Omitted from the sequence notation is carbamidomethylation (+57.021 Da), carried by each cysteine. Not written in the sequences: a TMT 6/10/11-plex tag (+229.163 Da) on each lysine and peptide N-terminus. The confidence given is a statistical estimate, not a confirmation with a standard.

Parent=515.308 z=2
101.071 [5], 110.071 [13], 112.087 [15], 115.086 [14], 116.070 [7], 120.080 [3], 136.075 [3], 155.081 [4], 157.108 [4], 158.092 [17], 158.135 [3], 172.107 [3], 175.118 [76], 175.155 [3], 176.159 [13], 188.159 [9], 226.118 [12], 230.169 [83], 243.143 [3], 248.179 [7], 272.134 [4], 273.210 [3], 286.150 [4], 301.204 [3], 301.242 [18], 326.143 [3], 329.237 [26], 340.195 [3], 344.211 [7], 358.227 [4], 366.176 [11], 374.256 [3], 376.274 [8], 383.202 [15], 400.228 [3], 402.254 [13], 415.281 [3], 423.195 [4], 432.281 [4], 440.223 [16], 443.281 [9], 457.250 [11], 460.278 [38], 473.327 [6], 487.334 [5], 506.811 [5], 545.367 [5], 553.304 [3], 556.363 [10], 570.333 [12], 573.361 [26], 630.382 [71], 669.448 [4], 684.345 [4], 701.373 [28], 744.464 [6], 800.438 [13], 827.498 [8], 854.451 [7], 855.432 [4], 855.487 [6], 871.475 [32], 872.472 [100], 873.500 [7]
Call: VMLGPQR - very high, 99%
Elemental formula: C42[13C]4H81N12[15N]O11S; Calculated monoisotopic mass: 1028.6004 Da; Share of listed intensity explained: 59%; Bond coverage: 5 of 6; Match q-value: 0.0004; From protein: Small ribosomal subunit protein uS12m (NEMVEDRAFT_v1g100449, A7S120); Protein's organism: Nematostella vectensis; Measured neutral mass: 1028.601 Da
Marked peaks:
101.07	imm Q
112.09	imm R-NH3
155.08	int. GP
157.11	y1-H2O
158.09	y1-NH3
175.12	y1
226.12	int. PQ
230.17	cleaved tag
286.15	y2-NH3
301.24	a1
329.24	b1
383.20	y3-NH3
400.23	y3
432.28	a2
440.22	y4-NH3
457.25	y4
460.28	b2
545.37	a3
553.30	y5-NH3
570.33	y5
573.36	b3
630.38	b4
684.35	y6-NH3
701.37	y6
827.50	a6
855.49	b6

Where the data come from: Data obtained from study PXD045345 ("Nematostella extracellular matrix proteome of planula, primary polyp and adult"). In terms of species, the sample is from Nematostella vectensis. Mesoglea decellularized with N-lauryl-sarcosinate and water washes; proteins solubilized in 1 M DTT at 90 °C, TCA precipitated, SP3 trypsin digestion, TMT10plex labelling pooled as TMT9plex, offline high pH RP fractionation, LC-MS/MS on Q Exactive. Sample details: material: decellularized mesoglea (extracellular matrix). The protease used was trypsin. Acquisition instrument: Q Exactive.